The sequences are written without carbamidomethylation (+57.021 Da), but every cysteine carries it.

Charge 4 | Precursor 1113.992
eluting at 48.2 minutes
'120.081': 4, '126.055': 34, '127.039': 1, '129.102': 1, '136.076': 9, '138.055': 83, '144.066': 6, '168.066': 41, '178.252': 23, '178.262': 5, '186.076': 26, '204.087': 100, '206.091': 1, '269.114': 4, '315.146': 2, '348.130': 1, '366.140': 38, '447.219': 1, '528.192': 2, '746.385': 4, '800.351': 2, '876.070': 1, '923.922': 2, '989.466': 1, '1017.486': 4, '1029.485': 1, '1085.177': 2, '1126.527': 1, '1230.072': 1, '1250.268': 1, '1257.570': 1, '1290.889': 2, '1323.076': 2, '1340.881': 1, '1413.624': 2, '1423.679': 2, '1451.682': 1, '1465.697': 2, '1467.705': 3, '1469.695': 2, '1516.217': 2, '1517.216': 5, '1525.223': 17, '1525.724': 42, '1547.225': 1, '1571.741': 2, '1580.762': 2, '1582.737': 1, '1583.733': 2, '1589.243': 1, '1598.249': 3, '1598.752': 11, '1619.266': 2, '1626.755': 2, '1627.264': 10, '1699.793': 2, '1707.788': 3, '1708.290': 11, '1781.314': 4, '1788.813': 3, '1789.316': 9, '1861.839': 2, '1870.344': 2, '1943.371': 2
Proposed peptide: EQFN[+1460.5288]STFRSVSELPIMHQDWLNGKE
ID confidence: fairly high
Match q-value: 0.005 | Precursor neutral mass: 4451.939 Da | Stretches of unproven order: E1-L13, P14-I15, Q18-D19, W20-L21, N22-E25
Fragment matches: {"447.219": "y4", "746.385": "y6 +WL", "989.466": "y8 +QD", "1126.527": "y9 +H", "1257.570": "y10 +M", "1467.705": "y12 +PI", "1525.724": "b13", "1423.679": "y24-NH3++", "138.055": "oxonium HexNAc fragment", "144.066": "oxonium HexNAc fragment", "168.066": "oxonium HexNAc-2H2O", "186.076": "oxonium HexNAc-H2O", "204.087": "oxonium HexNAc", "366.140": "oxonium HexHexNAc", "528.192": "oxonium Hex2HexNAc", "1598.249": "Y1++", "1699.793": "Y2++", "1861.839": "Y4++", "120.081": "Imm-F", "1598.752": "Y1++ isotope"}

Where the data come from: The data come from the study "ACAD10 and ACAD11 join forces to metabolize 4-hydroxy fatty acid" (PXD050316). The sample was obtained from Homo sapiens. Enzyme used for proteolysis: Glu-C. Instrument and fragmentation method: Orbitrap Fusion Lumos, HCD.